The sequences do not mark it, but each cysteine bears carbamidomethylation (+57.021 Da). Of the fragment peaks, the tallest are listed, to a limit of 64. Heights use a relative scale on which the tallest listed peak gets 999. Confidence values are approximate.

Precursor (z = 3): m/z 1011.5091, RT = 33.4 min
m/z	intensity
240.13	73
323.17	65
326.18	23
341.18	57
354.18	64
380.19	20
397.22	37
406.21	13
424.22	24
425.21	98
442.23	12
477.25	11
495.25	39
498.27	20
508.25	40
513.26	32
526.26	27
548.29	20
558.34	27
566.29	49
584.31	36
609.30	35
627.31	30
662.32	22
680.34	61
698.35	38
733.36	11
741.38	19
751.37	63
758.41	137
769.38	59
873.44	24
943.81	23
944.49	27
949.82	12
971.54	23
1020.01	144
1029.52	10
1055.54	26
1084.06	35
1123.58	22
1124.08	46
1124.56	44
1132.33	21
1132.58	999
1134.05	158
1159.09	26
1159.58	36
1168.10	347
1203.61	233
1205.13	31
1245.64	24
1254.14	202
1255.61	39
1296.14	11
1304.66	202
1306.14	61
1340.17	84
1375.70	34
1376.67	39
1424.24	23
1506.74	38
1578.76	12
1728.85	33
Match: GGAPAATTAAPGAPGRPGTATGSQGVDAELAQAR
Conf.: 90%
Precursor error: -0.5 ppm
Intensity explained: 83%
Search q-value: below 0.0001
Protein: FtsK domain-containing protein (FRAAL2279, Q0RNG0)
Precursor neutral mass: 3031.505 Da
Order not fixed by the main ion series: G1-A3, P14-R16, P17-Q24, G25-V26, A28-E29, L30-R34
Explained peaks: 558.34 (y5+), 758.41 (y7+), 873.44 (y8+), 1029.52 (y10+), 1728.85 (y18+), 1020.01 (y21++), 1055.54 (y22++), 1084.06 (y23++), 1132.58 (y24++), 1168.10 (y25++), 1203.61 (y26++), 1254.14 (y27++), 1340.17 (y29++), 1375.70 (y30++), 1424.24 (y31++), 949.82 (y31+++), 354.18 (b5+), 425.21 (b6+), 526.26 (b7+), 627.31 (b8+), 698.35 (b9+), 769.38 (b10+), 1304.66 (b16+), 741.38 (y7-NH3+), 1123.58 (y24-H2O++), 1124.08 (y24-NH3++), 1159.09 (y25-H2O++), 1159.58 (y25-NH3++), 1245.64 (y27-NH3++), 1296.14 (y28-NH3++), 508.25 (b7-H2O+), 609.30 (b8-H2O+), 680.34 (b9-H2O+), 751.37 (b10-H2O+), 326.18 (a5+), 397.22 (a6+), 498.27 (a7+), 240.13 (internal-APA), 323.17 (internal-PGAP), 341.18 (internal-PAAT), 380.19 (internal-PGAPG), 442.23 (internal-ELAQ), 513.26 (internal-PAATTA)

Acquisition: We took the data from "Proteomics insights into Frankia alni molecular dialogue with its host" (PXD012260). Biological source: Frankia alni ACN14a. Recorded for this sample: strain: ACN14a. Digestion enzyme: trypsin. Instrument = Q Exactive.